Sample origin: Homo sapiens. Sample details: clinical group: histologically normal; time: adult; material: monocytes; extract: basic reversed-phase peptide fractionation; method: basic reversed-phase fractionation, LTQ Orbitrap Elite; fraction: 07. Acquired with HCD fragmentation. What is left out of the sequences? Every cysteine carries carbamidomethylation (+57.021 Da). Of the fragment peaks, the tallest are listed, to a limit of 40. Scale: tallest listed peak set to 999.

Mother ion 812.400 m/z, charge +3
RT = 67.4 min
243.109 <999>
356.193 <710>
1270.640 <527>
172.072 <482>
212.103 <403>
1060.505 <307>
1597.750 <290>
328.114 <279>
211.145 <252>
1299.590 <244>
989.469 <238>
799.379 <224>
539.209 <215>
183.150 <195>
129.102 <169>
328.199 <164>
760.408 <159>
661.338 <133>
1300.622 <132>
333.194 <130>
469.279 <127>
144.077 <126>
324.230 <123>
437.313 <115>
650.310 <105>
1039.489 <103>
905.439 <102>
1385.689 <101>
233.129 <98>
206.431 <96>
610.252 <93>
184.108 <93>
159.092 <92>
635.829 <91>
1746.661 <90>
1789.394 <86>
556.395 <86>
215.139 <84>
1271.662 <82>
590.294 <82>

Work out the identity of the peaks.
y2 +WK at 333.19 | y4 +EQ at 590.29 | y5 +A at 661.34 | y6 +V at 760.41 | y8 +ND at 989.47 | y9 +A at 1060.51 | y11 +PL at 1270.64 | y11 2+ at 635.83 | y14 +PDD at 1597.75 | y14 2+ at 799.38 | b1 +(+43.01)-Q at 172.07 | b2 +A at 243.11 | b3 +L at 356.19 | b4 +L at 469.28 | y1-H2O at 129.10 | a1 at 144.08 | a3 at 328.20 | PL-CO internal at 183.15 | PN-CO internal at 184.11 | PL internal at 211.15 | PN internal at 212.10 | PDD internal at 328.11 | PNPDD internal at 539.21 | immonium W at 159.09

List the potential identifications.
(+43.01)-QALLSAPNPDDPLANDVAEQWK
Assignment confidence: 0.99

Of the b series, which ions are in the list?
b1, b2, b3 and b4.